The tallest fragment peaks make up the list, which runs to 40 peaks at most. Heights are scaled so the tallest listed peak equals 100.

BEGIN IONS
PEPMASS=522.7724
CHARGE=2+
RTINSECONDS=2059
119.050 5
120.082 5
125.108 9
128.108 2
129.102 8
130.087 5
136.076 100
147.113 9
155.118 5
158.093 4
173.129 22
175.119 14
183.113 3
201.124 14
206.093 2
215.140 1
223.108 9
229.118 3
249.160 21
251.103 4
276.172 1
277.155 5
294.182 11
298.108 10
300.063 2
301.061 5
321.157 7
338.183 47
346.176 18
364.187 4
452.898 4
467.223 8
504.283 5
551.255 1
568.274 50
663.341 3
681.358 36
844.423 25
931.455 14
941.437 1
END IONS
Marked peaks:
ion	m/z
immonium Y	136.076
y1-NH3	158.093
a2	173.129
y1	175.119
b2-H2O	183.113
b2	201.124
int(LT)	215.140
int(SY-CO)	223.108
int(YL-CO)	249.160
int(SY)	251.103
int(YL)	277.155
y2-NH3	321.157
y2	338.183
b3-H2O	346.176
b3	364.187
y3	467.223
y4	568.274
y5	681.358
y6	844.423
y7	931.455
Sequences that fit:
- LSYLTEYR - 99%
Modified residues: none | Formula: C48H73N11O15 | Calculated mass: 1043.5288 Da | Error: +1.4 ppm | Cleavages seen: 7 of 7 | Protein: Coronin-2A (CORO2A, Q92828) | Protein's organism: Homo sapiens | Measured neutral mass: 1043.530 Da | Order not shown by the fragments: none

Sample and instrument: Biological source: Homo sapiens. Fragmentation | HCD.